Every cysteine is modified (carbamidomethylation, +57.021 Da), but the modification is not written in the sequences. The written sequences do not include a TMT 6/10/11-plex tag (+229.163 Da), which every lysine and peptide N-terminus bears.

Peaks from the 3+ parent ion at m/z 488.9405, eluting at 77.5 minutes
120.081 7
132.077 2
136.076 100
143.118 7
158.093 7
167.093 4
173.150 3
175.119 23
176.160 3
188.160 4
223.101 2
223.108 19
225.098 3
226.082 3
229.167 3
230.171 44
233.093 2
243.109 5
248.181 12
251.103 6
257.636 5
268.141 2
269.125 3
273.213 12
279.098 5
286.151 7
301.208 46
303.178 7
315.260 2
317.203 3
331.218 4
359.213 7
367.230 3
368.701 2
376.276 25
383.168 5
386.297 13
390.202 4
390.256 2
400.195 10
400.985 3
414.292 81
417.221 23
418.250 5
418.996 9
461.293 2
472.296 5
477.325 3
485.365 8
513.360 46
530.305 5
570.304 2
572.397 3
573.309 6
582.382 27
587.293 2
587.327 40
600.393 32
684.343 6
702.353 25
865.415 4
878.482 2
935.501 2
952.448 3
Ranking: {"ALVSYDGLNQR": "99%"}
Calculated mass: 1463.7935 Da; Error: +4.2 ppm; Share of listed intensity explained: 80%; Protein match: Mammalian ependymin-related protein 1 (Epdr1, Q99M71); Position in protein: 65-75; Organism: Mus musculus; Measured neutral mass: 1463.800 Da
Ions assigned: {"imm(Y)": 136.08, "b_2": 414.29, "b_1": 301.21, "b_3": 513.36, "tag ion": 230.17, "y_5": 587.33, "b_4": 600.39, "b_4-H2O": 582.38, "y_6": 702.35, "y_1": 175.12, "y_3": 417.22, "internal SY-CO": 223.11, "a_2": 386.30, "a_1": 273.21, "y_3-NH3": 400.20, "a_3": 485.37, "y_1-NH3": 158.09, "y_2-NH3": 286.15, "y_2": 303.18, "internal SY": 251.10, "y_6-H2O": 684.34, "internal YD": 279.10, "internal NQ": 243.11, "y_4": 530.31, "y_7": 865.42, "a_4": 572.40, "y_8": 952.45, "b_6": 878.48, "y_5-NH3": 570.30, "internal SY-H2O": 233.09, "b_7": 935.50}

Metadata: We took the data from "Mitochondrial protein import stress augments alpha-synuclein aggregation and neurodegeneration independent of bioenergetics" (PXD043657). The sample material stems from Mus musculus. Experimental condition: material: spinal cord, Triton X-100 insoluble fraction; extract: 0.5% Triton X-100 insoluble fraction. Digest: trypsin. Which instrument? Orbitrap Fusion Lumos.